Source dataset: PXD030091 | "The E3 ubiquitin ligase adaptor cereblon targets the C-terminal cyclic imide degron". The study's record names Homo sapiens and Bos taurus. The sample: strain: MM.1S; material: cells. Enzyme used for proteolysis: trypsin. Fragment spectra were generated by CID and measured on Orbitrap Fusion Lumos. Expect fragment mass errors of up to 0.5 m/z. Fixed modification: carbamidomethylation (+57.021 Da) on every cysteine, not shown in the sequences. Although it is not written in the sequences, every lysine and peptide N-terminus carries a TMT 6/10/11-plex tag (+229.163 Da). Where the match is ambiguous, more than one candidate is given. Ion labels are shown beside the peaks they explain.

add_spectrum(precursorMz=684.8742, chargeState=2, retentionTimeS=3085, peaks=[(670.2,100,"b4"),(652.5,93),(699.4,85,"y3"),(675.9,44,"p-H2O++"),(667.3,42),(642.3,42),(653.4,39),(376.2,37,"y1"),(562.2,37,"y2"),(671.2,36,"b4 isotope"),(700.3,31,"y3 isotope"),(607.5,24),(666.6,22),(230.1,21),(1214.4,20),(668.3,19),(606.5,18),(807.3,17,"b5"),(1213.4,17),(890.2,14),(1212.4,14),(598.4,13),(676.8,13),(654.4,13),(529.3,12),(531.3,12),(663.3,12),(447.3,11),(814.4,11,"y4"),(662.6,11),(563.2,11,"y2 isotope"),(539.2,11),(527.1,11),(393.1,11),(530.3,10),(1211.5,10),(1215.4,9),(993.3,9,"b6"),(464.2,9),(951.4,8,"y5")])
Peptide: STHDHWK
Chance of being right: 99%
Molecular formula: C56[13C]8H95N15[15N]2O16; Calculated mass: 1367.7352 Da; Matched intensity: 44%; Protein match: Inorganic pyrophosphatase (PPA1, Q15181); Species: Homo sapiens; Precursor neutral mass: 1367.734 Da; Residues whose order the peaks leave open: S1-T2